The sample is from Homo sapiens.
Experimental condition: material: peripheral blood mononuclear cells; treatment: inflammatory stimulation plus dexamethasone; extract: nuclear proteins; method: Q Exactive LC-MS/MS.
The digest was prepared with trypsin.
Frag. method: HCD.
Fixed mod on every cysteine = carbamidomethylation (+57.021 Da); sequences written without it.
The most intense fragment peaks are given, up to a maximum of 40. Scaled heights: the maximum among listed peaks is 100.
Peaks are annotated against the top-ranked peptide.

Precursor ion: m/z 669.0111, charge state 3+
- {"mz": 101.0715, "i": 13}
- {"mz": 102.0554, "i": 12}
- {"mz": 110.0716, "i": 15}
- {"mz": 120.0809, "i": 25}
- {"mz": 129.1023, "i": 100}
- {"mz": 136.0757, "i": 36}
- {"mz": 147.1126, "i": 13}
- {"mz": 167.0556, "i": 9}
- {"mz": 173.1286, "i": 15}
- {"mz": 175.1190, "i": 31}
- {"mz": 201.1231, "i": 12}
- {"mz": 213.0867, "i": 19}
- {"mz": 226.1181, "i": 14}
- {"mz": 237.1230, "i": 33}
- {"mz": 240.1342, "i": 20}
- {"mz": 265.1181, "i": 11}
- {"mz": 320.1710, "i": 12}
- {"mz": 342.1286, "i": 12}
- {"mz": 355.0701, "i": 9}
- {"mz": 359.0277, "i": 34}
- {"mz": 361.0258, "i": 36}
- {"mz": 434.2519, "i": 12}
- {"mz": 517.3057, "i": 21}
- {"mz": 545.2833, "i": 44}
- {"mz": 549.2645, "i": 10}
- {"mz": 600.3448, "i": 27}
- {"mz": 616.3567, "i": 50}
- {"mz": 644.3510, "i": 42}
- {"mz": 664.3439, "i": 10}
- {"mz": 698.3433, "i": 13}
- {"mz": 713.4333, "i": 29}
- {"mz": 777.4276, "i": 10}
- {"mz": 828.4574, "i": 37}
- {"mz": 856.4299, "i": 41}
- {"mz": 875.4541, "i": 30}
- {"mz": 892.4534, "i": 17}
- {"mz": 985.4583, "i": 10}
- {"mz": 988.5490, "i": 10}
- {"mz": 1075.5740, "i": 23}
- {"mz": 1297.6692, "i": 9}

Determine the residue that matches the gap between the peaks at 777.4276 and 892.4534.
The two peaks differ by 115.0258; this matches aspartate (D), residue mass 115.0269.

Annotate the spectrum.
101.0715 -> immonium Q, 102.0554 -> immonium E, 136.0757 -> immonium Y, 175.1190 -> y1, 320.1710 -> b2, 342.1286 -> PDE internal, 517.3057 -> y4, 545.2833 -> b4, 600.3448 -> y5-CH4SO, 616.3567 -> a5, 644.3510 -> b5, 664.3439 -> y5, 713.4333 -> y6-CH4SO, 777.4276 -> y6, 828.4574 -> y7-CH4SO, 856.4299 -> b7, 892.4534 -> y7, 1297.6692 -> y11-CH4SO

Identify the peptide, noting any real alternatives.
RYPQVPDEKDLM(ox)TQLR (prob. 0.99)

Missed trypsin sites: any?
The sequence shows 2: after R1 and K9.

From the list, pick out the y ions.
y1, y4, y5, y6 and y7.

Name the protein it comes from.
Leucine-rich repeat and calponin homology domain-containing protein 4 (LRCH4, O75427), residues 530 to 545.

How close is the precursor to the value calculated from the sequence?
The m/z calculates to 669.0106, so the error is +0.8 ppm.